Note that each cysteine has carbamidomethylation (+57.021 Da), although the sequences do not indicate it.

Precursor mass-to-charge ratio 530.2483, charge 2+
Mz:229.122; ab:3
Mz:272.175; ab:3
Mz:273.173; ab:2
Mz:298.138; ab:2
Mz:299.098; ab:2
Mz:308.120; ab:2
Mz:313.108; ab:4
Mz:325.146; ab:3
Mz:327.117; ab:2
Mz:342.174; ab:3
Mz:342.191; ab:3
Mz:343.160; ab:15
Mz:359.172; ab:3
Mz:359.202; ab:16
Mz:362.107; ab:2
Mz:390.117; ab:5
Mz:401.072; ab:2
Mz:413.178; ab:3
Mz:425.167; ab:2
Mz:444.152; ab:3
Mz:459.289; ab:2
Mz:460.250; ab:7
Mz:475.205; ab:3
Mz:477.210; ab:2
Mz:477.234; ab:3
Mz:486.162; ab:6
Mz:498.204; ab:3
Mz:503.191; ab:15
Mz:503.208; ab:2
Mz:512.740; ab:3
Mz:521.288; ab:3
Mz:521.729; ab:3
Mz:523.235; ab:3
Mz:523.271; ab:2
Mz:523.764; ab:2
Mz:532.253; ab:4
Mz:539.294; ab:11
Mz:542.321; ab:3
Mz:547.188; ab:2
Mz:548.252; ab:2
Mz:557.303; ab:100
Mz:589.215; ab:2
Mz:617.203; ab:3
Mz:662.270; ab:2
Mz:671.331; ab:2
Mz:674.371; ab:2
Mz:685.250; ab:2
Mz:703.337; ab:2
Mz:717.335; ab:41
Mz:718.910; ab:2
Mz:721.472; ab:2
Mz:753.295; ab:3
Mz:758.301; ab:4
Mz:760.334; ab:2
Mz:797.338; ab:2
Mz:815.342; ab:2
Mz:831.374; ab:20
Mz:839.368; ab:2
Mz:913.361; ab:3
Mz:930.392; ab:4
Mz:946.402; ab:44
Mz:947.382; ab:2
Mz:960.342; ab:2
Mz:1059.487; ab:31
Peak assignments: 229.122: b2; 272.175: y2; 325.146: b3-H2O; 342.174: y3-NH3; 343.160: b3; 359.172: y6++; 359.202: y3; 460.250: y4; 486.162: b4-NH3; 503.191: b4; 521.729: parent-NH3++; 539.294: y5-H2O; 557.303: y5; 717.335: y6; 831.374: y7; 946.402: y8; 1059.487: parent
Proposed peptides:
- LN[Deamidated]NCPTSPR	0.99
Molecular formula: C42H70N14O16S
Precursor mass error: +0.5 ppm
Share of listed intensity explained: 73%
Bond coverage: 7 of 8
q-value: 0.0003
Species: Flavobacterium johnsoniae
Neutral mass: 1058.482 Da
Order taken from the database: P8-R9

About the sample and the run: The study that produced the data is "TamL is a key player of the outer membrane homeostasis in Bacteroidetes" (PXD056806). The sample was taken from Flavobacterium johnsoniae. Conditions of this sample: medium: CYE medium. Protein digestion was performed with trypsin. MS instrument: timsTOF Pro.